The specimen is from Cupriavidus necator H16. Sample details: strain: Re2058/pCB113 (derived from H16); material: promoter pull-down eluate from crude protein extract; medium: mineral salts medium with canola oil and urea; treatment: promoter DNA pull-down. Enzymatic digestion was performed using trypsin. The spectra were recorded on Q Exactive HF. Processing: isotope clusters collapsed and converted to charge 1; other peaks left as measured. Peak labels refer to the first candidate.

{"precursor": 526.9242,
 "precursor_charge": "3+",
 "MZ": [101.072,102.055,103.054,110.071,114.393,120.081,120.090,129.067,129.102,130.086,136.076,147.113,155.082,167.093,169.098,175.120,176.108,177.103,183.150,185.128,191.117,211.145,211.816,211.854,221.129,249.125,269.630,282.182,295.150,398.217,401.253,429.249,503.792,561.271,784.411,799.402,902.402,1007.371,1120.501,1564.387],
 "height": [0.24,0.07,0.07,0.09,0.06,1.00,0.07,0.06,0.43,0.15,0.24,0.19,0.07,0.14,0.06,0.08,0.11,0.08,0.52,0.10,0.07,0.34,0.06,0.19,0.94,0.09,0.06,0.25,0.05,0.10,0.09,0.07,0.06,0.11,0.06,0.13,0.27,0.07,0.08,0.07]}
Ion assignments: 147.113 [y1 +K] | 398.217 [y3 +H[Carbamidomethyl]G] | 561.271 [y4 +Y] | 902.402 [y7 +PED] | 1120.501 [y9 +AF] | 249.125 [b2 +TF] | 129.102 [y1-H2O] | 130.086 [y1-NH3] | 221.129 [a2] | 183.150 [internal PL-CO] | 185.128 [internal LA] | 211.145 [internal PL] | 282.182 [internal PLA] | 429.249 [internal FPLA] | 102.055 [immonium E] | 110.071 [immonium H] | 120.081 [immonium F] | 136.076 [immonium Y]
Best candidate: TFPLAFPEDYH[Carbamidomethyl]GK (0.70); else another sequence or form (0.30)
Neutral mass: 1577.751 Da